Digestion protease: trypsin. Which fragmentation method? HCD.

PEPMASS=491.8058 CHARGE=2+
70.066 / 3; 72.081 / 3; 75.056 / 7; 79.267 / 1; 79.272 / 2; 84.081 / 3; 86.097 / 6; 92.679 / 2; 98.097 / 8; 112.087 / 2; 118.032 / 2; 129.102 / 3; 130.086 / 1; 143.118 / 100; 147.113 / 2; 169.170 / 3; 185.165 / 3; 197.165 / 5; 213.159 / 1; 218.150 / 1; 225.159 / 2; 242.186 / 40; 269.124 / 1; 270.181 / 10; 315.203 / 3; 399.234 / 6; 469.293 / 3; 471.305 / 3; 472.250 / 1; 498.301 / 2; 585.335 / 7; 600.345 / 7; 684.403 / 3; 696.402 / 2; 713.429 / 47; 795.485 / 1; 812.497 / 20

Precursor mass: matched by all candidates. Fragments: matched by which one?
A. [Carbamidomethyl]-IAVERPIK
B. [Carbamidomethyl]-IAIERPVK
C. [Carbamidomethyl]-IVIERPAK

Option C: [Carbamidomethyl]-IVIERPAK. Matched b and y ions: 2 for A, 2 for B and 8 for C.

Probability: 0.85
Interpreted peaks:
m/z 70.066: immonium P
m/z 72.081: immonium V
m/z 84.081: immonium K-17
m/z 86.097: immonium L/I
m/z 112.087: immonium R-17
m/z 129.102: y_1-18
m/z 130.086: y_1-17
m/z 143.118: a_1
m/z 147.113: y_1
m/z 185.165: int(VI-28)
m/z 213.159: int(VI)
m/z 218.150: y_2
m/z 242.186: a_2
m/z 270.181: b_2
m/z 315.203: y_3
m/z 399.234: int(IER)
m/z 471.305: y_4
m/z 498.301: int(VIER)
m/z 600.345: y_5
m/z 696.402: y_6-17
m/z 713.429: y_6
m/z 812.497: y_7